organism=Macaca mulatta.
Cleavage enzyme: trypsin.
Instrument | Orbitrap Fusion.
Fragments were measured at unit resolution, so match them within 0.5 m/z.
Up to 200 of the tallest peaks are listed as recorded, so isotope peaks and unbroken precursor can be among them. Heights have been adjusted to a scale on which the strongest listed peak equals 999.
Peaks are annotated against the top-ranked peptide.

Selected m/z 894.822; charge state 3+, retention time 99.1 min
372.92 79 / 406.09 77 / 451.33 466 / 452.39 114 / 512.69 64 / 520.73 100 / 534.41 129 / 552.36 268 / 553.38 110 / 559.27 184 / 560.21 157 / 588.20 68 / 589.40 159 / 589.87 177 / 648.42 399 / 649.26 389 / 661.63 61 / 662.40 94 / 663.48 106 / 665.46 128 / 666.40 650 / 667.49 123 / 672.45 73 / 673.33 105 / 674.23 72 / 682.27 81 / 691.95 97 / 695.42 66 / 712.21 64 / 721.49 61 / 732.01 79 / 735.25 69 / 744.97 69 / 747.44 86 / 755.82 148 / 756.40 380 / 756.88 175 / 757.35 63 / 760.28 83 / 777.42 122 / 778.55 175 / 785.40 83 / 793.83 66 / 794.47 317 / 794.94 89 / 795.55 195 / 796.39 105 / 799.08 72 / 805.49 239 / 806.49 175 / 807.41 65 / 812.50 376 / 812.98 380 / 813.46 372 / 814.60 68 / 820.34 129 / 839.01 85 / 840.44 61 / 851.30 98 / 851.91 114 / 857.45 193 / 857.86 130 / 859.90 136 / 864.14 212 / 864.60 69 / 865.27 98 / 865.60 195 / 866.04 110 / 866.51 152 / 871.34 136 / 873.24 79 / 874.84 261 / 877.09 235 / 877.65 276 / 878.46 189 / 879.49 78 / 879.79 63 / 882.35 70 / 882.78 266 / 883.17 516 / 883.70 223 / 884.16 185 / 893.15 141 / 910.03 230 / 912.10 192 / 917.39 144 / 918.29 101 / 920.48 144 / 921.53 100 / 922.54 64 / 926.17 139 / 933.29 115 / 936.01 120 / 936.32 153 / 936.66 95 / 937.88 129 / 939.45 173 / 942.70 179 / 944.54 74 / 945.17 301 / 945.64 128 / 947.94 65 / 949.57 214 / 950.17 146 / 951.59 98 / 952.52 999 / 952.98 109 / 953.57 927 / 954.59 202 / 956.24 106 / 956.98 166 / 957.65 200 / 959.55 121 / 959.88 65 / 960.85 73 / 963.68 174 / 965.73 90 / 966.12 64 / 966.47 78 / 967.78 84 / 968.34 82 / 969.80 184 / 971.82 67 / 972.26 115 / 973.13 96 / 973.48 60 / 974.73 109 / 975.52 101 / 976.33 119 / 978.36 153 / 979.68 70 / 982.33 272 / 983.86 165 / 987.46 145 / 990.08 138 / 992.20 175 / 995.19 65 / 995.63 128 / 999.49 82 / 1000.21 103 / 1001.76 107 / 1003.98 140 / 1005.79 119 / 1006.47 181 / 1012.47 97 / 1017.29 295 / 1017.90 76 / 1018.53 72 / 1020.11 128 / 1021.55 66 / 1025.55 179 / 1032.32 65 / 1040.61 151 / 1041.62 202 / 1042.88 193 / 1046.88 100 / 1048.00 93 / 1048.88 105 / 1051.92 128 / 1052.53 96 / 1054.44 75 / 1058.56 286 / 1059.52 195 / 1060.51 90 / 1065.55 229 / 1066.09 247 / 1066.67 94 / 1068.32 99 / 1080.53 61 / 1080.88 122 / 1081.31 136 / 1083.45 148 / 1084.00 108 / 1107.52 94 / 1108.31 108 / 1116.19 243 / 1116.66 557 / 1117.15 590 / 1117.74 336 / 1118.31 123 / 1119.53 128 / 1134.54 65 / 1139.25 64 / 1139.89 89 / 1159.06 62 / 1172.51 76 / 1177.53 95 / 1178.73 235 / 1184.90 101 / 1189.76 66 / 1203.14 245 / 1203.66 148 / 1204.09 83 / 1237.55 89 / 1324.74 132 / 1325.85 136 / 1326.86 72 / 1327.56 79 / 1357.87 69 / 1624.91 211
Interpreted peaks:
666.40 y3
1116.66 b18 2+
451.33 y1
648.42 b3
756.40 b12 2+
812.98 b13 2+
794.47 y4
945.17 b15 2+
1058.56 y6
552.36 y2
1066.09 b17 2+
1178.73 b9
1624.91 b13
1059.52 y6 13C
865.60 y13 2+
589.87 b9 2+
1040.61 y6-H2O
534.41 y2-H2O
667.49 y3 13C
777.42 y4-NH3
452.39 y1 13C
553.38 y2 13C
663.48 b10 2+
691.95 b11 2+
1107.52 b8 or b18-H2O 2+
1357.87 y9
1139.25 y18 2+
Best hit: [TMTpro]-TLQ[Deamidated]GTFPGAFGELYTQNTK[TMTpro]
Chance of being right: 75%
Could also be: [TMTpro]-TLQGTFPGAFGELYTQNTK[TMTpro] via the M+1 peak, 10%
A deamidated peptide is hard to tell from a heavier isotope of the unmodified one.